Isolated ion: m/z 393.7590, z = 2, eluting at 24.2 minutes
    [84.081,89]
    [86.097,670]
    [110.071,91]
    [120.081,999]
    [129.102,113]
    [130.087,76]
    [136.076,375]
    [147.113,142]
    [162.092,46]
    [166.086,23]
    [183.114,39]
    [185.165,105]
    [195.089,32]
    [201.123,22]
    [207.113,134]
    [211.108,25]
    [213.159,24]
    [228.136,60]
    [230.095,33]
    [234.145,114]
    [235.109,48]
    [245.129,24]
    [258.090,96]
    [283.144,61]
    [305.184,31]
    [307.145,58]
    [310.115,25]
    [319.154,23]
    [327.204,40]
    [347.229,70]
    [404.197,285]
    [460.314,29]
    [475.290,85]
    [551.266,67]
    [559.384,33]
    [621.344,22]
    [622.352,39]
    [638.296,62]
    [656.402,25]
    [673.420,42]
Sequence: LNVIISK (prob. 99%)
Explained intensity: 35%
Bond coverage: 6 of 6
Precursor neutral mass: 785.503 Da
Order taken from the database: none
Marked peaks: 84.081 imm(K-17) | 86.097 imm(L/I) | 129.102 y1-18 | 130.087 y1-17 | 147.113 y1 | 211.108 b2-17 | 228.136 b2 | 234.145 y2 | 327.204 b3 | 347.229 y3 | 460.314 y4 | 559.384 y5 | 656.402 y6-17 | 673.420 y6

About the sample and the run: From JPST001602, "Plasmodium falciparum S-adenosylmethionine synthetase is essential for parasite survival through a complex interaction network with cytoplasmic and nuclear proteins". Experimental condition: organism: Plasmodium falciparum; strain: NF54; extract: streptavidin pull-down of biotinylated proteins; method: nanoLC-MS/MS Orbitrap Exploris 480 DDA positive mode. Proteins were proteolysed with trypsin. Ions fragmented via HCD.